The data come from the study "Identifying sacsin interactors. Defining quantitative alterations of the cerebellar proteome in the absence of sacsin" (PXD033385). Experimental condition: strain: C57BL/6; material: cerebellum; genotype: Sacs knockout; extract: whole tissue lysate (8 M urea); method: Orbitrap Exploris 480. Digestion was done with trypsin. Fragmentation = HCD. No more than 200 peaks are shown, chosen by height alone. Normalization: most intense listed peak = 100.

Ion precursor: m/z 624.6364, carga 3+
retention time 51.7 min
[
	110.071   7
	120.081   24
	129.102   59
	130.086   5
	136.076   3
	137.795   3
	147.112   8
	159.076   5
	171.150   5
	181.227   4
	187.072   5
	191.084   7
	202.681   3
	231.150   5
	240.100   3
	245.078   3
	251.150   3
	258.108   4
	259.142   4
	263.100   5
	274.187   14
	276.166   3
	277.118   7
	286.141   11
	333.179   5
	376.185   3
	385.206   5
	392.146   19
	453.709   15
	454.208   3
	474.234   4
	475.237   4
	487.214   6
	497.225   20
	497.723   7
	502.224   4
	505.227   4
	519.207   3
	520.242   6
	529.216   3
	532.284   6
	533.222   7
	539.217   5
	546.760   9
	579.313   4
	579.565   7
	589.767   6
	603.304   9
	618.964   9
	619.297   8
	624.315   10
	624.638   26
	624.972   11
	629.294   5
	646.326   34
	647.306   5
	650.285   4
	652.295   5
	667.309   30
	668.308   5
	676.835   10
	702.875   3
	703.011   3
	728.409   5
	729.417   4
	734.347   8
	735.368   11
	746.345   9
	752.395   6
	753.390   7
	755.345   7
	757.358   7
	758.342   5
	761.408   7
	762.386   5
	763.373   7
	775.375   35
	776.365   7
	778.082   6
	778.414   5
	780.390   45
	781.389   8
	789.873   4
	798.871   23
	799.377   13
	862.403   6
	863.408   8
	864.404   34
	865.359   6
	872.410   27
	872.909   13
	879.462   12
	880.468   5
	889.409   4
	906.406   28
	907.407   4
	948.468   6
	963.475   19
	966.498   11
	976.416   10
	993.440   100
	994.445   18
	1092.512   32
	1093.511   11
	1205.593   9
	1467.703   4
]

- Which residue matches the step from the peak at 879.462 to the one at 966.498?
  The difference is 87.036, which corresponds to serine (S), residue mass 87.032.

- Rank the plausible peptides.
  KFEDFLVSMENNRDK, 99%

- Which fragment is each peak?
  imm(F) 120.081
y1-H2O 129.102
y1-NH3 130.086
y1 147.112
int ED 245.078
b2-NH3 259.142
b2 276.166
int FE 277.118
int DFL 376.185
int FED 392.146
y7++ 453.709
y7++ iso1 454.208
y8++ 497.225
y8++ iso1 497.723
b4-H2O 502.224
int EDFL 505.227
b4 520.242
y4 532.284
int FEDF 539.217
y9++ 546.760
y10++ 603.304
prec-NH3+++ 618.964
prec-NH3+++ iso1 619.297
prec+++ 624.638
prec+++ iso1 624.972
y5-NH3 629.294
y5 646.326
b5-NH3 650.285
b5 667.309
b5 iso1 668.308
y11++ 676.835
y12++ 734.347
a6 752.395
y6-H2O 757.358
y6-NH3 758.342
b6-H2O 762.386
b6-NH3 763.373
y6 775.375
b6 780.390
b6 iso1 781.389
y13-H2O++ 789.873
y13++ 798.871
y13++ iso1 799.377
b14++ 863.408
y14++ 872.410
y14++ iso1 872.909
b7 879.462
b7 iso1 880.468
y7 906.406
y7 iso1 907.407
b8-H2O 948.468
b8 966.498
y8-NH3 976.416
y8 993.440
y8 iso1 994.445
y9 1092.512
y9 iso1 1093.511
y10 1205.593
y12 1467.703

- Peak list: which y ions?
  y1, y4, y5, y6, y7, y8, y9, y10, y11, y12, y13 and y14.

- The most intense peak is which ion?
  m/z 993.440 corresponds to y8, i.e. the last 8 residues (SMENNRDK), charge 1+.

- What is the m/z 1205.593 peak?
  The ion observed at m/z 1205.593 is y10. It represents the last 10 residues (LVSMENNRDK), charge 1+.

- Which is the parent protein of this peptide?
  Spectrin beta chain, erythrocytic (Sptb, P15508, Mus musculus), residues 1201 to 1215.